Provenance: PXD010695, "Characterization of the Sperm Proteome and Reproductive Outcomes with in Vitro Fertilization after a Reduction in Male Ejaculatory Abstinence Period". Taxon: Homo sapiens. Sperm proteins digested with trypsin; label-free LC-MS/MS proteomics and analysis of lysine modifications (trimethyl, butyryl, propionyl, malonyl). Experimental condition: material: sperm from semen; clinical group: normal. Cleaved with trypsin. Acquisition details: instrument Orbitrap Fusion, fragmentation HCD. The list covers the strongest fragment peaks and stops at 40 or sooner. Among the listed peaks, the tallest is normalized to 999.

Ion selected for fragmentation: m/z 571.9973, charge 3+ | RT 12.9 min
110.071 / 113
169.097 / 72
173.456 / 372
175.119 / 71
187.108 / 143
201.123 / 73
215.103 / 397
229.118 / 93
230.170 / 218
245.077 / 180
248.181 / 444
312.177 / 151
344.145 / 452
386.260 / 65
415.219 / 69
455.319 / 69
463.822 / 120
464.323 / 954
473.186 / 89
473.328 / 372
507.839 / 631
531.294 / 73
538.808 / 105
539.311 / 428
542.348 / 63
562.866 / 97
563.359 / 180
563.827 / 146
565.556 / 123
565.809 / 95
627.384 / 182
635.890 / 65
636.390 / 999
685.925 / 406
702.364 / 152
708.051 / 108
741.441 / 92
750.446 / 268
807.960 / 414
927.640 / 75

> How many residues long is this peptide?
Length: 11 residues.

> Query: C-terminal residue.
K, that is, lysine.

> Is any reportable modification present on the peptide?
Yes, a TMT 6/10/11-plex tag on K9 and a TMT 6/10/11-plex tag on K11.

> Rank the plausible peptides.
VDEVEQSPK[+229.1629]PK[+229.1629]
Conf.: secure, 99%

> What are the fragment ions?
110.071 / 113 [?]
169.097 / 72 [?]
173.456 / 372 [?]
175.119 / 71 [?]
187.108 / 143 [a2]
201.123 / 73 [internal EV-CO]
215.103 / 397 [b2]
229.118 / 93 [internal EV]
230.170 / 218 [intact tag]
245.077 / 180 [internal DE]
248.181 / 444 [?]
312.177 / 151 [?]
344.145 / 452 [b3]
386.260 / 65 [?]
415.219 / 69 [?]
455.319 / 69 [y2-H2O]
463.822 / 120 [?]
464.323 / 954 [y4 2+]
473.186 / 89 [internal DEVE]
473.328 / 372 [y2]
507.839 / 631 [y5 2+]
531.294 / 73 [?]
538.808 / 105 [?]
539.311 / 428 [?]
542.348 / 63 [internal SPK[+229.1629]]
562.866 / 97 [y6-H2O 2+]
563.359 / 180 [y6-NH3 2+]
563.827 / 146 [?]
565.556 / 123 [?]
565.809 / 95 [?]
627.384 / 182 [y7-H2O 2+]
635.890 / 65 [?]
636.390 / 999 [y7 2+]
685.925 / 406 [y8 2+]
702.364 / 152 [?]
708.051 / 108 [?]
741.441 / 92 [y9-H2O 2+]
750.446 / 268 [y9 2+]
807.960 / 414 [y10 2+]
927.640 / 75 [y4]

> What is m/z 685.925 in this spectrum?
m/z 685.925, ion y8 2+, the last 8 residues (VEQSPKPK), charge 2+.

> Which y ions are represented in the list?
y2, y4, y5, y7, y8, y9 and y10.

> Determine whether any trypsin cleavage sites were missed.
None present.

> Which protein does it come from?
Nuclear pore complex-interacting protein family member B15 (NPIPB15, A6NHN6), residues 363 to 373; it is shared, with other genes numbering 4.